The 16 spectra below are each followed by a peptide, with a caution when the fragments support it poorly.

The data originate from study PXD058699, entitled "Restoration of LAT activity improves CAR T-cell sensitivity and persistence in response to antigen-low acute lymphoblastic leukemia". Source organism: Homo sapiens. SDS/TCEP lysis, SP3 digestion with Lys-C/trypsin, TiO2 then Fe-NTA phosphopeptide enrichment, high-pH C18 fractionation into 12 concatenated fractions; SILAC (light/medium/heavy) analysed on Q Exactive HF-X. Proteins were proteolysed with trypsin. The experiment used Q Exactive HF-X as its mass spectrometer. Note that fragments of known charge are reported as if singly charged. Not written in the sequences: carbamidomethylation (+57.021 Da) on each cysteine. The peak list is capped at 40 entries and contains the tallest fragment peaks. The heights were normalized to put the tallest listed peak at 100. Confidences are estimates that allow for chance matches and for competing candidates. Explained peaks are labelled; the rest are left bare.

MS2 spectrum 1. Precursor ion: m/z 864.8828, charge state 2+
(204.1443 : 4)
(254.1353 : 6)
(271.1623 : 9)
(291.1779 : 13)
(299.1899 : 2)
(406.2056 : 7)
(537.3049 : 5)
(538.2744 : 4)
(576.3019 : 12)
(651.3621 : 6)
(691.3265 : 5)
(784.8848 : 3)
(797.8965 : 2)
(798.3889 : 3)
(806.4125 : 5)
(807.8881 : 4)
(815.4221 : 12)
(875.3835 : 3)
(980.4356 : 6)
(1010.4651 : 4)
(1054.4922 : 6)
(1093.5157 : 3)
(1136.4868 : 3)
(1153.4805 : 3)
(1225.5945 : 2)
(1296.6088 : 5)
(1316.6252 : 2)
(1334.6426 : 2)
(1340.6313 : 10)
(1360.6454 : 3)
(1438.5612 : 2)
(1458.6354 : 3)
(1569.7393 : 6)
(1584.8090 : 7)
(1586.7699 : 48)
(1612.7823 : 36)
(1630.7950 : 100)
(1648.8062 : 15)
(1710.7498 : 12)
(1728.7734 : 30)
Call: no confident match

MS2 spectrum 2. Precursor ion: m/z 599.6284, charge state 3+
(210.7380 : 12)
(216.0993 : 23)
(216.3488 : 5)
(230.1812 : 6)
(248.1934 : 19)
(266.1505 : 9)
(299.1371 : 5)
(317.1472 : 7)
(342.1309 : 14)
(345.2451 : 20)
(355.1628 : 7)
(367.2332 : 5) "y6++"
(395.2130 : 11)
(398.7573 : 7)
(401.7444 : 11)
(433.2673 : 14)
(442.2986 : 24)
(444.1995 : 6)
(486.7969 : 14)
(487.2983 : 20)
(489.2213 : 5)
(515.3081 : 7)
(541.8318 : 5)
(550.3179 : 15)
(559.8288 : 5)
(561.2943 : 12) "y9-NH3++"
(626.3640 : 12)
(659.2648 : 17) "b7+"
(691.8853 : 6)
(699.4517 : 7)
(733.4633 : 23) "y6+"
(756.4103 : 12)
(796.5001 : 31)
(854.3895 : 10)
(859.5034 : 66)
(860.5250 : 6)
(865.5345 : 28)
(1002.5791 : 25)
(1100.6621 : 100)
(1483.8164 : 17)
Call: NGDGEVSFEEFQVLVK
Match confidence: weak, 60%

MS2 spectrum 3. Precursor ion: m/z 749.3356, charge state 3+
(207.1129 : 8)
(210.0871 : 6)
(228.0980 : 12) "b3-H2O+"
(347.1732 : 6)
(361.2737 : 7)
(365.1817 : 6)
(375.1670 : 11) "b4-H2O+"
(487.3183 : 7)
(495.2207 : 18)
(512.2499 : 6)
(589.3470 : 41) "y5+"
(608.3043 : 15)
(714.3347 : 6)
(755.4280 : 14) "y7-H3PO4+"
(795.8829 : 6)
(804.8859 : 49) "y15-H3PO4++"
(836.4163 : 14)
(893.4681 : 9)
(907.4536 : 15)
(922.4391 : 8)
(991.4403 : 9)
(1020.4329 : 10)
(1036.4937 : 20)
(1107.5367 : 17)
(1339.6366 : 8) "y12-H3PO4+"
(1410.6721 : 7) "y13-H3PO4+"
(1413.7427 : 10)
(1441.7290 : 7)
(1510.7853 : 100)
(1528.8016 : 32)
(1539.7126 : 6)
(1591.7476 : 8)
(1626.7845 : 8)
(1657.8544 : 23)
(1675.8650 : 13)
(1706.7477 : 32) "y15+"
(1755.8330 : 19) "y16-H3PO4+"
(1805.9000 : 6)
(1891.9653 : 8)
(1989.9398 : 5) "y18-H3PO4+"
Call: GTSFFPTAGGFRS(ph)PS(ph)PGLFR
Match confidence: strong, 85%
PTMs: phosphorylation on S13 and phosphorylation on S15
Molecular formula: C97H142N26O32P2
Error: +4.0 ppm
Matched intensity: 32%
Bond coverage: 2 of 19
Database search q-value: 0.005
Source protein: Claspin (CLSPN, Q9HAW4)
Taxon: Homo sapiens

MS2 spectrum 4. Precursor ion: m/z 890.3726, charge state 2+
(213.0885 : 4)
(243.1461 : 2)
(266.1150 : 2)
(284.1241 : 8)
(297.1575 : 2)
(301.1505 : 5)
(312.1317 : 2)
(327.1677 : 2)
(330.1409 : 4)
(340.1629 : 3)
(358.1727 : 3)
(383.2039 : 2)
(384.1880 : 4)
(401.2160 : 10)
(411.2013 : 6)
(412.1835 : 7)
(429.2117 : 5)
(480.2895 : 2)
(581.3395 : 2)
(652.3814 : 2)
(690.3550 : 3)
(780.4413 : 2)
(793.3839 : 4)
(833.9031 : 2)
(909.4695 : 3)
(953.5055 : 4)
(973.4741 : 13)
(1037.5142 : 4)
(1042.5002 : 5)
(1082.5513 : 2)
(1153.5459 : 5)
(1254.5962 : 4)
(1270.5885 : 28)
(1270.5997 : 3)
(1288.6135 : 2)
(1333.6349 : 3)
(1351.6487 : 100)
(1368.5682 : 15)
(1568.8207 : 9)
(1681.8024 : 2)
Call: not identified

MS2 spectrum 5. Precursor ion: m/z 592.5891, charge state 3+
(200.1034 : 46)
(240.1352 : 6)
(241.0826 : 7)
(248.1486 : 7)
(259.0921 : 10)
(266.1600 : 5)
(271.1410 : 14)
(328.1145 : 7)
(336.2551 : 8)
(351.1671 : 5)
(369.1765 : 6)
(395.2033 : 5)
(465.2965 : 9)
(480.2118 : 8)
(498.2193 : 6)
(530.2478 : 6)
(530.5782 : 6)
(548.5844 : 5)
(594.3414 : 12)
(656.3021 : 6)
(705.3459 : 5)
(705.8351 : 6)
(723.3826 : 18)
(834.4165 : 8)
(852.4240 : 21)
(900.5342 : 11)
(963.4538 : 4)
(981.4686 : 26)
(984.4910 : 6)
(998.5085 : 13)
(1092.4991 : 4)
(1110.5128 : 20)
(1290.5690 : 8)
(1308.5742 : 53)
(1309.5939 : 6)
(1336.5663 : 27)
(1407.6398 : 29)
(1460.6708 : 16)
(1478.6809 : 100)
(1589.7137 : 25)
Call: unknown

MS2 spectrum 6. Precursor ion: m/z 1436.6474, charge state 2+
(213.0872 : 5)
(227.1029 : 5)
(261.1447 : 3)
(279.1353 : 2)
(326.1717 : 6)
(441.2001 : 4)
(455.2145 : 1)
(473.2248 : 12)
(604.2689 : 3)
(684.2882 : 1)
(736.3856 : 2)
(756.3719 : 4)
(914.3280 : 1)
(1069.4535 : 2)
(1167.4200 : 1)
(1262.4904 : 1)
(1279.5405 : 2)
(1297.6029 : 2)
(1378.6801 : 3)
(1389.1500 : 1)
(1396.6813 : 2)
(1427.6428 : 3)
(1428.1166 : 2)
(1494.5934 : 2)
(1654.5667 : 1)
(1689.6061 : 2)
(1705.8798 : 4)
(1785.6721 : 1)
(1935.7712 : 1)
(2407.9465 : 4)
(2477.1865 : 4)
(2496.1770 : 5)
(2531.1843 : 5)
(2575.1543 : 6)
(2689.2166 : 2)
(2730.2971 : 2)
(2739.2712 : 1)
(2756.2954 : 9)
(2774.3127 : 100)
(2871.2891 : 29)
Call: unknown

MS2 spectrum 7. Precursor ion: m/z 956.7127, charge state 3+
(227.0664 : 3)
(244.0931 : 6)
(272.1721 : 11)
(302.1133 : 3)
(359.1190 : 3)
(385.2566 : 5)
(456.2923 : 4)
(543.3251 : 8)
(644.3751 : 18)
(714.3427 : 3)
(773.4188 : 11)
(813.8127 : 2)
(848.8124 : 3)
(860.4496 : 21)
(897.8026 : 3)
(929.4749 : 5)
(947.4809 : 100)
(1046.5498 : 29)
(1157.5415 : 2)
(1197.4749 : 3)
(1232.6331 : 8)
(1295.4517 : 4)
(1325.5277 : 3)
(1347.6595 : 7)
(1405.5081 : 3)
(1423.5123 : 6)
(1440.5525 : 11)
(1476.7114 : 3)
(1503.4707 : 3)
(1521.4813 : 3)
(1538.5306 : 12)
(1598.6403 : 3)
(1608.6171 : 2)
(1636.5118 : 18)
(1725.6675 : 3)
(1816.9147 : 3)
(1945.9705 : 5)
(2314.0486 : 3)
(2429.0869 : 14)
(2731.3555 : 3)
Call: no peptide assigned

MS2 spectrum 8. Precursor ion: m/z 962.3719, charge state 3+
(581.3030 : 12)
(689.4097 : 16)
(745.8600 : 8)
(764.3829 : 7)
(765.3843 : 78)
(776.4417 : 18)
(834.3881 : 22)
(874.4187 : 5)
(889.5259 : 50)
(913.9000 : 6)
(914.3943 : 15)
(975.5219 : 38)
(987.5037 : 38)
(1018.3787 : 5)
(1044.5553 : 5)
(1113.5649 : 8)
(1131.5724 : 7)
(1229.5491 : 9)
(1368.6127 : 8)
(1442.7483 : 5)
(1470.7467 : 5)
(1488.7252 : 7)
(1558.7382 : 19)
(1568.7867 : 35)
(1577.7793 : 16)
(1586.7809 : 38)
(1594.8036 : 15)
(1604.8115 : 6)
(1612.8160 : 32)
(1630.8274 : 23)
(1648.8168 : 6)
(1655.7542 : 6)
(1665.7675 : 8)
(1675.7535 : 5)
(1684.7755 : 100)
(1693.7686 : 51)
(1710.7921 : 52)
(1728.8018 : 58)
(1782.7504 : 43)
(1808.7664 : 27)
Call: none found

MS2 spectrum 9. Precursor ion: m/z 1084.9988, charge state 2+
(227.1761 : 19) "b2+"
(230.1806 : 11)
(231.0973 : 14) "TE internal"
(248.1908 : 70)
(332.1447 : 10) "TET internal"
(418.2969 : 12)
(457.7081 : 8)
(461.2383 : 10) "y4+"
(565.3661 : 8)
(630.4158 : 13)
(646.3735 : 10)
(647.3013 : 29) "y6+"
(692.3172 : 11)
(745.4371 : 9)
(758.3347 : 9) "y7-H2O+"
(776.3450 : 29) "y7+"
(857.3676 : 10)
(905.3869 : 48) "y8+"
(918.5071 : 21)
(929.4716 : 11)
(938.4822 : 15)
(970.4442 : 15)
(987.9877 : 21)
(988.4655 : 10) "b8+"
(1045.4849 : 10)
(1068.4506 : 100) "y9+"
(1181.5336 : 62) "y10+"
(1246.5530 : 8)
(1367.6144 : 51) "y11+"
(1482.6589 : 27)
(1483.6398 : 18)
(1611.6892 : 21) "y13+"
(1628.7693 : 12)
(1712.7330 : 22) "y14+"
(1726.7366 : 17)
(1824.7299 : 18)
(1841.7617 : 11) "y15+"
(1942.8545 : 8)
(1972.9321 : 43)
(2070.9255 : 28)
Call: LLTETEDWLYEEGEDQAK
Match confidence: very strong, 99%
PTMs: none
Molecular formula: C95H141N21O37
Error: +1.5 ppm
Matched intensity: 51%
Bond coverage: 11 of 17
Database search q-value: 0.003
Source protein: Heat shock protein 105 kDa (HSPH1, Q92598)
Taxon: Homo sapiens

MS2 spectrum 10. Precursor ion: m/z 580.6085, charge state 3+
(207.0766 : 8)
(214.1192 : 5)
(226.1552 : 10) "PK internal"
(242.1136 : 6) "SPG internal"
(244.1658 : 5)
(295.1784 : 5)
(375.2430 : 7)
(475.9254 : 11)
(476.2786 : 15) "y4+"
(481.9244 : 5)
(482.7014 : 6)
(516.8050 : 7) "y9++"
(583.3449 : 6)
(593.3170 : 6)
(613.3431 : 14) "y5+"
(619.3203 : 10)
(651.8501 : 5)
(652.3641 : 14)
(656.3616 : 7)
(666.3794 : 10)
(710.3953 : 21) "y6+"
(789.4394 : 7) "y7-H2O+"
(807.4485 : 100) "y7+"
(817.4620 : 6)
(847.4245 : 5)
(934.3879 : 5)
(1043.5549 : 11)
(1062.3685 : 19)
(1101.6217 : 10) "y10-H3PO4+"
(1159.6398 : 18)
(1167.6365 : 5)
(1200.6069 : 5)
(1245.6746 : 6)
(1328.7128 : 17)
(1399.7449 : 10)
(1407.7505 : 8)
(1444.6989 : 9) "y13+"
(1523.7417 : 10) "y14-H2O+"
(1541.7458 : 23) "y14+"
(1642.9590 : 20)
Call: (pyro)-QSPGSTS(ph)PKPPHTLSR
Match confidence: moderate, 80%
Alternatives: (pyro)-QS(ph)PGSTSPKPPHTLSR [very weak, 10%]
Source protein: Ribosomal RNA-processing protein 8 (RRP8, O43159)
Taxon: Homo sapiens

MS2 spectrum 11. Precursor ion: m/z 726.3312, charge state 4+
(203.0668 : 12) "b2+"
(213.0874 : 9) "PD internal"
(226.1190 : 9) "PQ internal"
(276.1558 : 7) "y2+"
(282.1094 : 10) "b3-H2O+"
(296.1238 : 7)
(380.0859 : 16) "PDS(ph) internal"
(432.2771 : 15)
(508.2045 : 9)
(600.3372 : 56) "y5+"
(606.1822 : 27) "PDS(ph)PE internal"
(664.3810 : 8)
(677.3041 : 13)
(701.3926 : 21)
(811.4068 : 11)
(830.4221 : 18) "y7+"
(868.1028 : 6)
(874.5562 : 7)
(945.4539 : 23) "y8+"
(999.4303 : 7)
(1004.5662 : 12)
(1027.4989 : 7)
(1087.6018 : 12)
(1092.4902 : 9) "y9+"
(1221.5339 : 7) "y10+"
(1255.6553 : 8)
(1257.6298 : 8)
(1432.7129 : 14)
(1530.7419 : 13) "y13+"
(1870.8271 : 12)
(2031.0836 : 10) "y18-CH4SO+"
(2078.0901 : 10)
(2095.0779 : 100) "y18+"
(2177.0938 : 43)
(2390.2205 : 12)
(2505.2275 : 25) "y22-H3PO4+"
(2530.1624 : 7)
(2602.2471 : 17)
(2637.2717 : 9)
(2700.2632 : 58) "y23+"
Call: DSPDS(ph)PEPPNKKPLVEM(ox)DETPQVEK
Match confidence: strong, 90%
Alternatives: DS(ph)PDSPEPPNKKPLVEM(ox)DETPQVEK [very weak, 5%]
PTMs: phosphorylation on S5 and oxidation on M17
Molecular formula: C120H193N30O49PS
Error: -1.2 ppm
Matched intensity: 60%
Bond coverage: 9 of 24
Source protein: Integrator complex subunit 13 (INTS13, Q9NVM9)
Taxon: Homo sapiens

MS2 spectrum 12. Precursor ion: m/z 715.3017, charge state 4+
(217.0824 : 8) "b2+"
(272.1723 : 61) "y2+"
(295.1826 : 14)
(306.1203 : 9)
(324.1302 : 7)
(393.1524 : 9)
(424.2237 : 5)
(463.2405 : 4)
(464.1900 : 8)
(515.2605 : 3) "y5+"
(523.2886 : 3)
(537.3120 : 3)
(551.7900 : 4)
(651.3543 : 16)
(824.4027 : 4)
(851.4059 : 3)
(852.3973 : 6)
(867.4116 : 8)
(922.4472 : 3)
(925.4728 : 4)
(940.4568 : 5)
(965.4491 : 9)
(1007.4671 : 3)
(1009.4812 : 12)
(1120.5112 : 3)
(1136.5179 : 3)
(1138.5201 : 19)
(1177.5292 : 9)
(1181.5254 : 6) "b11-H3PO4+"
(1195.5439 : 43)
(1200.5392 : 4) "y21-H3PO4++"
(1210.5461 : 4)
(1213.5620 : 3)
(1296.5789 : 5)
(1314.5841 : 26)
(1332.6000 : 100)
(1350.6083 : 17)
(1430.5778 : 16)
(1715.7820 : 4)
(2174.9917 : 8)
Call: SESGTDLREHS(ph)PSES(ph)EKEVVGADPR
Match confidence: very weak, 20%
Alternatives: SESGTDLREHS(ph)PS(ph)ESEKEVVGADPR [very weak, 15%]; SESGTDLREHSPS(ph)ES(ph)EKEVVGADPR [very weak, 5%]

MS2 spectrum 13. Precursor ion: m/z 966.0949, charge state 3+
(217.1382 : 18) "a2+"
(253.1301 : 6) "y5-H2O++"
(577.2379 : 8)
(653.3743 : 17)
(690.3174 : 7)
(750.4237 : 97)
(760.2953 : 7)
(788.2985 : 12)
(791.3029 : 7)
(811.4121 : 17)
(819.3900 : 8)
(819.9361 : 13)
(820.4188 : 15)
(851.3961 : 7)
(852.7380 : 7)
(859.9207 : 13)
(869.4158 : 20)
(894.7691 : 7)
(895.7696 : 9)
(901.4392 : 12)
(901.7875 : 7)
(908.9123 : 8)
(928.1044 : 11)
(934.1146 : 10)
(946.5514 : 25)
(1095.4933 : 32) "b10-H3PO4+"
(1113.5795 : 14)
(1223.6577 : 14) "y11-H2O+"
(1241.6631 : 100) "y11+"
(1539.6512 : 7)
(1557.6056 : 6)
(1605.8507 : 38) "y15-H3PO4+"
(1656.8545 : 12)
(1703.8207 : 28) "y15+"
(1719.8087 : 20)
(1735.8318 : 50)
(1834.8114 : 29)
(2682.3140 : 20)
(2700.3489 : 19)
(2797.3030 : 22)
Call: MITNSLNHDS(ph)PPST(ph)PPRRPDTSTSK
Match confidence: very weak, 20%
Alternatives: MITNS(ph)LNHDSPPST(ph)PPRRPDTSTSK [very weak, 5%]; MIT(ph)NSLNHDSPPST(ph)PPRRPDTSTSK [very weak, 5%]

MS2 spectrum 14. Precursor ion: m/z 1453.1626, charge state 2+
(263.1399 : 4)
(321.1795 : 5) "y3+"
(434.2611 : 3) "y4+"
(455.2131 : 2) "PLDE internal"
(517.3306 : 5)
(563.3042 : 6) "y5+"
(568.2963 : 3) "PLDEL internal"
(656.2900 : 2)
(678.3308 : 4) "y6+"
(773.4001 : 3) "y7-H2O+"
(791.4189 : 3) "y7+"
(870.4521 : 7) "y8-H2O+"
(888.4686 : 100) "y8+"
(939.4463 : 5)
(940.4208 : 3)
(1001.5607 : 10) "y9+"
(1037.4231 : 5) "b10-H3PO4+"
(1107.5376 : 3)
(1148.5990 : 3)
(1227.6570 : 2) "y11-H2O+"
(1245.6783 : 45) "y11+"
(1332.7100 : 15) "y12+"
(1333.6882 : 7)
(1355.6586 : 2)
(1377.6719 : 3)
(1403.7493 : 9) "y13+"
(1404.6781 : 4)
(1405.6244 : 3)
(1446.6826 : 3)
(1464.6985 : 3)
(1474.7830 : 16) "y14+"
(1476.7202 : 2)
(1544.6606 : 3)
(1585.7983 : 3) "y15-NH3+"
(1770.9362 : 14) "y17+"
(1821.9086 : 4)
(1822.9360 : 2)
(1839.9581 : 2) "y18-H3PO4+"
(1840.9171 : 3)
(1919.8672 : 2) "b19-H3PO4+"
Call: VSTTTDS(ph)PVS(ph)PAQAASPFIPLDELSSK
Match confidence: very weak, 30%
Alternatives: VS(ph)TTTDSPVS(ph)PAQAASPFIPLDELSSK [very weak, 20%]; VST(ph)TTDSPVS(ph)PAQAASPFIPLDELSSK [very weak, 10%]; VSTT(ph)TDSPVS(ph)PAQAASPFIPLDELSSK [very weak, 10%]

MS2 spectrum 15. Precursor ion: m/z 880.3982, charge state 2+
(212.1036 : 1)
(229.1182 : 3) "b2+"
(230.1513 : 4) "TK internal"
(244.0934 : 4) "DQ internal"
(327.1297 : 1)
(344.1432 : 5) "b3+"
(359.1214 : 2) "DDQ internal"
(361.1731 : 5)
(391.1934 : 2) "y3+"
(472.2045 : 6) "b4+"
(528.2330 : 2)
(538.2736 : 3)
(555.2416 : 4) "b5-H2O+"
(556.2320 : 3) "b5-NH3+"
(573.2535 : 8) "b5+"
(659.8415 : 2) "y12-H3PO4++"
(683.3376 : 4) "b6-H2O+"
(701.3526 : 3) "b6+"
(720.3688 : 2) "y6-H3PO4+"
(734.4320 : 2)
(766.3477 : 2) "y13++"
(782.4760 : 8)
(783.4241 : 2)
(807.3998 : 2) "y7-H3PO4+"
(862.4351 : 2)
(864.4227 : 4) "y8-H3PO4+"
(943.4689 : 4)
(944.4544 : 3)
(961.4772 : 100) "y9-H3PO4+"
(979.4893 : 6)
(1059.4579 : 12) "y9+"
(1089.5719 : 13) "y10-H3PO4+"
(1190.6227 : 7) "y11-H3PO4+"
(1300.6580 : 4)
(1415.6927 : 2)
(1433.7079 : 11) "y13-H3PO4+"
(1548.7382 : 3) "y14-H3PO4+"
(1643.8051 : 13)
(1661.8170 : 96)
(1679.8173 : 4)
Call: LDDQTKPGSLS(ph)FSER
Match confidence: moderate, 80%
Alternatives: LDDQTKPGS(ph)LSFSER [very weak, 15%]
Source protein: Runt-related transcription factor 1 (RUNX1, Q01196)
Taxon: Homo sapiens

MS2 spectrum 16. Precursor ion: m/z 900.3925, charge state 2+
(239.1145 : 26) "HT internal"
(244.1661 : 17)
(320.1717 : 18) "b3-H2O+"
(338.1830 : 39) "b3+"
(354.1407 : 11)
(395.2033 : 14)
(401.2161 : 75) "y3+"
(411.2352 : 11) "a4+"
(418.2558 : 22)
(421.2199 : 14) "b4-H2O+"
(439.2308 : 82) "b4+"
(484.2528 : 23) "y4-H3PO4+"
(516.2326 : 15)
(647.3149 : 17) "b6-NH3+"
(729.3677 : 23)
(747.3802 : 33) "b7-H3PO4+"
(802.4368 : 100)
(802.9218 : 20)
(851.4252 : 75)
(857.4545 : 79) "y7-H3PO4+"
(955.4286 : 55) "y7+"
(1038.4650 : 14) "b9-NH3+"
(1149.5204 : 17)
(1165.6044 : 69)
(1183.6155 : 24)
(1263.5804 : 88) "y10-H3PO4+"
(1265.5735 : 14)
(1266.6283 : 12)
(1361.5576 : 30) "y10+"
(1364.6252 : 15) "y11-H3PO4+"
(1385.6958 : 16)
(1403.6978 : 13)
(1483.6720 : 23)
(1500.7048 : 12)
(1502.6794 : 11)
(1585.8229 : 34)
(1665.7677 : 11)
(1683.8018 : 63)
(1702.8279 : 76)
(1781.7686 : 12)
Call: ISHTPQT(ph)PLYT(ph)PER
Match confidence: strong, 90%
PTMs: phosphorylation on T7 and phosphorylation on T11
Molecular formula: C73H116N20O29P2
Error: +0.7 ppm
Matched intensity: 47%
Bond coverage: 4 of 13
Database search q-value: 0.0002
Source protein: Treslin (TICRR, Q7Z2Z1)
Taxon: Homo sapiens